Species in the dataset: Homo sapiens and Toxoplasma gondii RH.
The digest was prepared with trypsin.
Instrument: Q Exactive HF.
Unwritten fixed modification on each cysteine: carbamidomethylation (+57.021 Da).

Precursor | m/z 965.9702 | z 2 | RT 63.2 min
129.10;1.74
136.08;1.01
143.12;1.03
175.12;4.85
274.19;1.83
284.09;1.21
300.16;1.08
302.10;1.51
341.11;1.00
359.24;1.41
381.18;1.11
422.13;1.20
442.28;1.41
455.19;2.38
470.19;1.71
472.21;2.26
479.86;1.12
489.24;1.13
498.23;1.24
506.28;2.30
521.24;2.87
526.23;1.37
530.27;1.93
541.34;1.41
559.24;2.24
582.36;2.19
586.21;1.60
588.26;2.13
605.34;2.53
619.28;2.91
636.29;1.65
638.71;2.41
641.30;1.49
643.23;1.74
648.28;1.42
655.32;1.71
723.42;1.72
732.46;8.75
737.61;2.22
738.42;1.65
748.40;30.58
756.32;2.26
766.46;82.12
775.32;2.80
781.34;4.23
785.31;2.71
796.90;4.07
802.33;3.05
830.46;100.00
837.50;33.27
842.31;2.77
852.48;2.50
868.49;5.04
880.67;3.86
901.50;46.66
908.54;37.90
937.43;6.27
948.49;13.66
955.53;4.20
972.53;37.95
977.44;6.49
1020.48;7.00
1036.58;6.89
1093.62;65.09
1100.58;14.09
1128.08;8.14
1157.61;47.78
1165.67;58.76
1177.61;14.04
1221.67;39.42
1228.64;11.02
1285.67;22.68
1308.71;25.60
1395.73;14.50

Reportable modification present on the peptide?
Yes, the following: oxidation on M18.

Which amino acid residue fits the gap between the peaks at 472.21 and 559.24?
The difference is 87.03, which corresponds to serine (S), residue mass 87.03.

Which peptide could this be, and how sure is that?
GLEGDSSGAGQAAPGAVM[Oxidation]ALR, very strong, 99%

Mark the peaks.
143.12 a2, 175.12 y1, 284.09 internal-EGD-H2O, 300.16 b3, 302.10 internal-EGD, 359.24 y3, 442.28 y4-CH4SO, 472.21 b5, 489.24 y4-NH3, 506.28 y4, 541.34 y5-CH4SO, 559.24 b6, 605.34 y5, 756.32 b9-H2O, 766.46 y8-CH4SO, 830.46 y8, 837.50 y9-CH4SO, 901.50 y9, 908.54 y10-CH4SO, 972.53 y10, 1093.62 y12-CH4SO, 1100.58 y11, 1157.61 y12, 1221.67 y14-CH4SO, 1228.64 y13, 1285.67 y14, 1308.71 y15-CH4SO, 1395.73 y16-CH4SO

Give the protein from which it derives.
Glycogen debranching enzyme (TGVEG_226910, V4ZBE9, Toxoplasma gondii), residues 236 to 256 (shared; other genes: 1).

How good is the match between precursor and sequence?
Computed m/z 965.9680, giving +2.3 ppm error.